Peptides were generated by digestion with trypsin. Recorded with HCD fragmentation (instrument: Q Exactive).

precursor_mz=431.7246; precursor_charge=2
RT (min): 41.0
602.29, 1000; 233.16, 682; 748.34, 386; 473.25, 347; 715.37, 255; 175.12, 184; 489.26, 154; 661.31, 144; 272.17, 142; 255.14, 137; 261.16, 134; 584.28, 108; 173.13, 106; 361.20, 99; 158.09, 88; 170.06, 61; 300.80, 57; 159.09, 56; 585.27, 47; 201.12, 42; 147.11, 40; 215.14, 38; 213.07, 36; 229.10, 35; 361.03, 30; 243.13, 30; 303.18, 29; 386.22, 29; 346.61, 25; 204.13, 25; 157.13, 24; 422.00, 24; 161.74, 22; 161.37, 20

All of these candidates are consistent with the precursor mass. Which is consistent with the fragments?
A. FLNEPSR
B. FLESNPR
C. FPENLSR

FLESNPR (B). In terms of matched b and y ions, the counts are 4 for A, 7 for B and 2 for C.

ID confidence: 0.99
Ions assigned:
  158.09 y1-NH3
  175.12 y1
  215.14 internal-LE-CO
  233.16 a2
  243.13 internal-LE
  255.14 y2-NH3
  261.16 b2
  272.17 y2
  386.22 y3
  473.25 y4
  584.28 y5-H2O
  585.27 y5-NH3
  602.29 y5
  715.37 y6